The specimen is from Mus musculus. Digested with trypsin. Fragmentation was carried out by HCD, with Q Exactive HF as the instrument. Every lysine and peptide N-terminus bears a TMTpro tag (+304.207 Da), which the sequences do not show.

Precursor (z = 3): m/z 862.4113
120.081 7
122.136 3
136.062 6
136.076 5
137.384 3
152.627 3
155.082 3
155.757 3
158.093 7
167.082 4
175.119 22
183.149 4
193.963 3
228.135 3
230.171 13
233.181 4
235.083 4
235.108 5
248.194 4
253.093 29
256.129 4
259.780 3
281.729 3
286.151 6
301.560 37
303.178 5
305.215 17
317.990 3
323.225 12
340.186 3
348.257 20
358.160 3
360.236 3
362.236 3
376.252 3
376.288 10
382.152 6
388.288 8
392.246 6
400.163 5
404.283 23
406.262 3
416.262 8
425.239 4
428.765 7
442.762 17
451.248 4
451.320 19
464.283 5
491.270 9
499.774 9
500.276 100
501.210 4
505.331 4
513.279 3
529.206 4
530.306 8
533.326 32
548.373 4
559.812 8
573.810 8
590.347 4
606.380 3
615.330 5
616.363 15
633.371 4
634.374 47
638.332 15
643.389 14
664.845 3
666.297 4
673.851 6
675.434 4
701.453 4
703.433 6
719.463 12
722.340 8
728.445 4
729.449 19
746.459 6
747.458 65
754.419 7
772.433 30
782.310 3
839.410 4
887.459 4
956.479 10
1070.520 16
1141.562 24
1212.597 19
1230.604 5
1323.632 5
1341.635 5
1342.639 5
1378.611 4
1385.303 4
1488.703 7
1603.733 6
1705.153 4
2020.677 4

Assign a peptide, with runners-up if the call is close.
VETLHDFEAANS(+79.97)DELNLQR, probability 0.99

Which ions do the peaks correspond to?
500.28 [b6++], 747.46 [b4], 634.37 [b3], 533.33 [b2], 772.43 [y6], 253.09 [internal HD], 1141.56 [y10-H3PO4], 404.28 [b1], 175.12 [y1], 1212.60 [y11-H3PO4], 729.45 [b4-H2O], 305.22 [cleaved tag], 442.76 [b5++], 1070.52 [y9-H3PO4], 638.33 [b8++], 616.36 [b3-H2O], 643.39 [y5], 719.46 [a4], 376.29 [a1], 956.48 [y8-H3PO4], 491.27 [b6-H2O++], 416.26 [y3], 530.31 [y4], 573.81 [b7++], 1488.70 [y13-H3PO4], 754.42 [y6-H2O], 158.09 [y1-NH3], 120.08 [immonium F], 1603.73 [y14-H3PO4], 286.15 [y2-NH3], 673.85 [b9++], 1342.64 [y12-H3PO4 isotope], 303.18 [y2], 1341.64 [y12-H3PO4], 400.16 [internal HDF], 529.21 [internal HDFE], 505.33 [a2], 887.46 [y7], 606.38 [a3], 664.85 [b9-H2O++], 513.28 [y4-NH3], 228.14 [internal LN], 358.16 [internal DEL]

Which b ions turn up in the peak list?
b1, b2, b3, b4, b5, b6, b7, b8 and b9.

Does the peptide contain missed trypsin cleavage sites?
No missed cleavages.

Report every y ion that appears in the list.
y1, y2, y3, y4, y5, y6 and y7.